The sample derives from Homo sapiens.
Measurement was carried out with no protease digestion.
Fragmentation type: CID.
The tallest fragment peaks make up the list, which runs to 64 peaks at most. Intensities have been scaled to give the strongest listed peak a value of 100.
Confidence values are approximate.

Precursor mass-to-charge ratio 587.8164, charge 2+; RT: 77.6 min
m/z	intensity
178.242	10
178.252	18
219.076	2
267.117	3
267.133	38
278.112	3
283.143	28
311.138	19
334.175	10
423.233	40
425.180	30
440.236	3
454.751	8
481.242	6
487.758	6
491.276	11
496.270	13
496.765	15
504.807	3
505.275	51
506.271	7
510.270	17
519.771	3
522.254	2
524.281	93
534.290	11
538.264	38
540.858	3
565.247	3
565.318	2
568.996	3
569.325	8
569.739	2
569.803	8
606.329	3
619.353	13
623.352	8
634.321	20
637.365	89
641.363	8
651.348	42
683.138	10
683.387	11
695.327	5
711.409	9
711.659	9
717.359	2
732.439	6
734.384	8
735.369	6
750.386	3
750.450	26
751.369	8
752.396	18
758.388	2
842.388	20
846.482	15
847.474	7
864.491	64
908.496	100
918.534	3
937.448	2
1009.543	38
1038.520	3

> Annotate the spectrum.
267.133	y2 +TF
423.233	y3 +R
524.281	y4 +T
637.365	y5 +L
750.450	y6 +L
864.491	y7 +N
311.138	b2 +FY
425.180	b3 +N
538.264	b4 +L
651.348	b5 +L
752.396	b6 +T
908.496	b7 +R
454.751	b7^2+
1009.543	b8 +T
505.275	b8^2+
506.271	y4-H2O
619.353	y5-H2O
732.439	y6-H2O
846.482	y7-H2O
634.321	b5-NH3
734.384	b6-H2O
735.369	b6-NH3
496.270	b8-H2O^2+
496.765	b8-NH3^2+
283.143	a2
510.270	a4
623.352	a5
278.112	YN internal

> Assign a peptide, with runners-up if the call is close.
FYNLLTRTF, very strong